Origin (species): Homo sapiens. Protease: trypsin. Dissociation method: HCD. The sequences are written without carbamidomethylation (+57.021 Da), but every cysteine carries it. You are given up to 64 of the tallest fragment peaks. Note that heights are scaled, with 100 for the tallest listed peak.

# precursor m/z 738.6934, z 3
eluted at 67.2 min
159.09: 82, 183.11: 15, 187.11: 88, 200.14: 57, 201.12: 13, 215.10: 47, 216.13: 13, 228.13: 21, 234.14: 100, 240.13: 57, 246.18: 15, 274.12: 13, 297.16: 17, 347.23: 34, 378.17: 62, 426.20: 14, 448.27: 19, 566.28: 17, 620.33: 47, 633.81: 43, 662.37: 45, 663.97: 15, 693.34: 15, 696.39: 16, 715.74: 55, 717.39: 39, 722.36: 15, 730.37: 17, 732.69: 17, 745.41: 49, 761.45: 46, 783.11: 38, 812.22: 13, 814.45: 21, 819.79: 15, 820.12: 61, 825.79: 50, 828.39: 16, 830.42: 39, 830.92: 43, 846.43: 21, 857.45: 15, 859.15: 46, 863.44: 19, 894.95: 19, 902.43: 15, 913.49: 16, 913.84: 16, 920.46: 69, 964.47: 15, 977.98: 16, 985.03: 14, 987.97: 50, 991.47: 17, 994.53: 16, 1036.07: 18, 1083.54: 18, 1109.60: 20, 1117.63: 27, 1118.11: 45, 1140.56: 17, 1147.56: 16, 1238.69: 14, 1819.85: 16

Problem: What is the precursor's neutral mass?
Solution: Computed: 2213.058 Da. Method: (m/z − 1.00728) × 3.

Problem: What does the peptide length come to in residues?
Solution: 19 residues.

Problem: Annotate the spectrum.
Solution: 234.14 y2+ | 347.23 y3+ | 620.33 y5+ | 863.44 y7+ | 920.46 y8+ | 1083.54 y9+ | 1140.56 y10+ | 830.42 y14++ | 894.95 y15++ | 987.97 y17++ | 240.13 b2+ | 297.16 b3+ | 426.20 b4+ | 566.28 b10++ | 216.13 y2-H2O+ | 846.43 y7-NH3+ | 732.69 p-H2O+++ | 159.09 Imm-W | 830.92 y14++ iso1

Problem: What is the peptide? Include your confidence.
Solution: (pyro)-QKGEEYRVTGYGGWSWISK
Match confidence: 0.99

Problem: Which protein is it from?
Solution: Nucleosome-remodeling factor subunit BPTF (BPTF, Q12830), residues 1021 to 1039.

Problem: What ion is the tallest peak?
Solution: The signal at m/z 234.14 is annotated y2+: the last 2 residues (SK), charge 1+.